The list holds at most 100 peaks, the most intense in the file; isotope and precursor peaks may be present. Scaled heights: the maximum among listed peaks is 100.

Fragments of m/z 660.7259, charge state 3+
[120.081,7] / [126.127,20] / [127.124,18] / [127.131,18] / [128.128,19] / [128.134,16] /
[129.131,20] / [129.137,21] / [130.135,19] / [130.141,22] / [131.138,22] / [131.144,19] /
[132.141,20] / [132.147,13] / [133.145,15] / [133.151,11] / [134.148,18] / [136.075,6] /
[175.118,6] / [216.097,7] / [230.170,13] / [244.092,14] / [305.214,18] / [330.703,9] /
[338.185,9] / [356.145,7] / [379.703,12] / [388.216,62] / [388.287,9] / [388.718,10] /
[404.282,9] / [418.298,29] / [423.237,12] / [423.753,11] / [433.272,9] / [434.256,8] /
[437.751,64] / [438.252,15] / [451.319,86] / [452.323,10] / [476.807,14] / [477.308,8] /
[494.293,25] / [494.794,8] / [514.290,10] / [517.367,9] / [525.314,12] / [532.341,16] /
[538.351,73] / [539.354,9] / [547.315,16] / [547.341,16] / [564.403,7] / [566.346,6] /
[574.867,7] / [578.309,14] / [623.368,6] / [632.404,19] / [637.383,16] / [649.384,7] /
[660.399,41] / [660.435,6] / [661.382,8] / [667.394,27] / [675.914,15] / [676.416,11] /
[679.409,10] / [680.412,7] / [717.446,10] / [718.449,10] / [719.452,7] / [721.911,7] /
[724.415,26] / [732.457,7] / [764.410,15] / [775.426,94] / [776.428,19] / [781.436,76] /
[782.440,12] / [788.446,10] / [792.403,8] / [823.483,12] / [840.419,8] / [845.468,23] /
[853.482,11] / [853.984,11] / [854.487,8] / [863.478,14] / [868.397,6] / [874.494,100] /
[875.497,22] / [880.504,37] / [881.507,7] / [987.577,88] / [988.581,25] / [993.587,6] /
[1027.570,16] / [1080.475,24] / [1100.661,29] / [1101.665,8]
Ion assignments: y1 +K[TMTpro] (451.319), y2 +S (538.351), y3 +E (667.394), y4 +N (781.436), y5 +V (880.504), y6 +L (993.587), b1 +[TMTpro]-L (418.298), b2 +N (532.341), b4 +QD (775.426), b5 +V (874.494), b6 +L (987.577), b7 +L (1100.661), y3-H2O (649.384), y4-NH3 (764.410), y5-NH3 (863.478), a3 (632.404), internal QD-CO (216.097), internal QD (244.092), intact tag (305.214), tag reporter (126.127), tag reporter (127.124), tag reporter (127.131), tag reporter (128.128), tag reporter (128.134), tag reporter (129.131), tag reporter (129.137), tag reporter (130.135), tag reporter (130.141), tag reporter (131.138), tag reporter (131.144), tag reporter (132.141), tag reporter (132.147), tag reporter (133.145), tag reporter (133.151), tag reporter (134.148), y1 iso1 (452.323), y2 iso1 (539.354), b4 iso1 (776.428), y4 iso1 (782.440), b5 iso1 (875.497), y5 iso1 (881.507), b6 iso1 (988.581), b7 iso1 (1101.665)
Candidate: [TMTpro]-LNQDVLLVNESK[TMTpro]
Confidence in the match: 99%
Not ruled out: n/a
Elemental formula: C75[13C]14H152N18[15N]4O27 | Mass error: +0.5 ppm | Bond coverage: 10 of 11 | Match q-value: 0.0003 | Protein: BLOC-2 complex member HPS5 (HPS5, Q9UPZ3) | Protein positions: 669-680 | Species: Homo sapiens

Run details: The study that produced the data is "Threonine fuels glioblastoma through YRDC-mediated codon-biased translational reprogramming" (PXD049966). The biological source of the sample is Homo sapiens. Sample conditions: strain: GSC456; material: glioblastoma stem cells; health: glioblastoma; fraction: 04. The digesting enzyme was trypsin. Instrument: Orbitrap Fusion Lumos (fragmentation by HCD).